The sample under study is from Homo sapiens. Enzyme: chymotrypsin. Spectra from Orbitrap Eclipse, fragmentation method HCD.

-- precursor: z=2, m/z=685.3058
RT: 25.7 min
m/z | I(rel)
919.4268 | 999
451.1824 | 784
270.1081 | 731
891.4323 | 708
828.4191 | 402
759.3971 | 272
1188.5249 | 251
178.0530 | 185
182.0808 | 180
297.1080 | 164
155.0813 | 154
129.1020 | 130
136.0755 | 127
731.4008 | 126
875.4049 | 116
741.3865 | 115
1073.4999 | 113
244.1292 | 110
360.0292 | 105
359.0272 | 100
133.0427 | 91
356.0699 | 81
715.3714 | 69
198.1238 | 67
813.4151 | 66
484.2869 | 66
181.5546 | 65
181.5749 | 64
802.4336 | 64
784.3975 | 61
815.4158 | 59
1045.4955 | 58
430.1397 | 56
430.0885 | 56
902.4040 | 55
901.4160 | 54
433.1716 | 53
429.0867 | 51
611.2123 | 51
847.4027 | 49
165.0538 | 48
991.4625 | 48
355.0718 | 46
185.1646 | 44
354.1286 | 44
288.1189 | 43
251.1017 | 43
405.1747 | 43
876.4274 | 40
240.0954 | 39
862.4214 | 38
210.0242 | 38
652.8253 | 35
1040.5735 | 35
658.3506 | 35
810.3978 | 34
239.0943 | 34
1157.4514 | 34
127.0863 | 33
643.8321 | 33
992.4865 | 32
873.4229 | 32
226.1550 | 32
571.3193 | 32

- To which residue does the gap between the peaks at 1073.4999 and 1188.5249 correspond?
  Between the peaks lies a gap of 115.0250, matching aspartate (D), for which the residue mass is 115.0269.

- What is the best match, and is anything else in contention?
  LVRDSSTC(cam)PGDY [99%]

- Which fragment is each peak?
  y1 182.0808 | y2 297.1080 | y3 354.1286 | y4 451.1824 | y5 611.2123 | y10 1157.4514 | b4 484.2869 | b5 571.3193 | b6 658.3506 | b7 759.3971 | b8 919.4268 | b10 1073.4999 | b11 1188.5249 | y4-H2O 433.1716 | b7-H2O 741.3865 | b8-H2O 901.4160 | b8-NH3 902.4040 | a2 185.1646 | a7 731.4008 | a8 891.4323 | int PG-CO 127.0863 | int PG 155.0813 | int PGD 270.1081 | int C(cam)PGD 430.1397 | immonium C(cam) 133.0427 | immonium Y 136.0755

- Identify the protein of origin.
  Crk-like protein (CRKL, P46109), residues 37 to 48.